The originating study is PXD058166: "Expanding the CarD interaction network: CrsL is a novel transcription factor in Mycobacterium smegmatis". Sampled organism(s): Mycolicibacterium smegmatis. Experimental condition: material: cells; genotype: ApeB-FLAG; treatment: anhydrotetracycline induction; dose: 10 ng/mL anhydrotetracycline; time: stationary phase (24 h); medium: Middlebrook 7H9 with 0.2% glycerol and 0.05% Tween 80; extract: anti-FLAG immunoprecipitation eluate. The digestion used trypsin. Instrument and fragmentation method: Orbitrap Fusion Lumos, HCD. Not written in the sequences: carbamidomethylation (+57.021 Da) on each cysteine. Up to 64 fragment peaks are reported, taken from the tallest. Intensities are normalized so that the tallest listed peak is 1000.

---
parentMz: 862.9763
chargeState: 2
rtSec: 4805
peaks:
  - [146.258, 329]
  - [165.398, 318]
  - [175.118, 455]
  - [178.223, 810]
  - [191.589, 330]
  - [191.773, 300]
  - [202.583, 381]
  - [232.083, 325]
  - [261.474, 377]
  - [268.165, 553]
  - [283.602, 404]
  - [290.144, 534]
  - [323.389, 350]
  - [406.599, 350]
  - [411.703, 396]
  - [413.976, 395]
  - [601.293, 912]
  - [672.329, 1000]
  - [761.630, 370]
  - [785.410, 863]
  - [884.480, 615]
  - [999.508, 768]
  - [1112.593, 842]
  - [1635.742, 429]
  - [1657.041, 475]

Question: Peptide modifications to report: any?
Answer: No.

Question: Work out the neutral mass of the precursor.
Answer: 1723.938 Da, i.e. (m/z − 1.00728) × 2.

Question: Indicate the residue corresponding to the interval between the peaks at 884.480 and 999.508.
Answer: gap=115.028; residue=aspartate (D); residue mass=115.027

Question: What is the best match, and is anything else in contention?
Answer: ATLIDVIDVLAPVDDR (confidence 0.99)

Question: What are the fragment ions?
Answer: 175.118 = y1, 268.165 = b3-H2O, 290.144 = y2, 601.293 = y5, 672.329 = y6, 785.410 = y7, 884.480 = y8, 999.508 = y9, 1112.593 = y10

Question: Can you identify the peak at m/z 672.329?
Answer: For m/z 672.329, the assignment is y6: the last 6 residues (APVDDR), charge 1+.